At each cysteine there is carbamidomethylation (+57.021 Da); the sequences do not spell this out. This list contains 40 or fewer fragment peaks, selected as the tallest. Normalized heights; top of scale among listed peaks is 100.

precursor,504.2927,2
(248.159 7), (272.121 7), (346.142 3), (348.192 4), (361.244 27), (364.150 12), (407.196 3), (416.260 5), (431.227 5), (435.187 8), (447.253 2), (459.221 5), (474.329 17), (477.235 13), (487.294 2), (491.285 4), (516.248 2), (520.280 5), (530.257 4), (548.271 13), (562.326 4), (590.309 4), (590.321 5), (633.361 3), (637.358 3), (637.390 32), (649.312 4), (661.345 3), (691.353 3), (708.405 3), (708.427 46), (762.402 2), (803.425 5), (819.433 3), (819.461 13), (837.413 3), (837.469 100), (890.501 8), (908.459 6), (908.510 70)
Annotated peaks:
  837.469 y(7)
  908.510 y(8)
  708.427 y(6)
  637.390 y(5)
  361.244 y(3)
  474.329 y(4)
  819.461 y(7)-H2O
  477.235 EAYI internal
  364.150 EAY internal
  435.187 AEAY internal
  890.501 y(8)-H2O
  248.159 y(2)
  272.121 AEA internal
  491.285 YILT internal
  348.192 AYI internal
  346.142 EAY-H2O internal
  516.248 b(5)-H2O
Putative peptide: VAEAYILTK
Confidence: firm
Alternative assignments: n/a
Mods: none | Molecular formula: C47H78N10O14 | Calculated mass: 1006.5699 Da | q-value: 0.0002 | Source protein: Elongation factor Tu (tufA, Q99QM0) | Termini: one end was not made by the enzyme

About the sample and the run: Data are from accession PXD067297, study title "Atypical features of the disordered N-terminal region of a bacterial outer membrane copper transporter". The sample was taken from Caulobacter vibrioides NA1000. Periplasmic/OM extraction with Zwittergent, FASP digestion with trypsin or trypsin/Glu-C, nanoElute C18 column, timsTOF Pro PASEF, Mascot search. Sample details: strain: NA1000; medium: PYE. The digest was prepared with trypsin. Acquired on timsTOF Pro.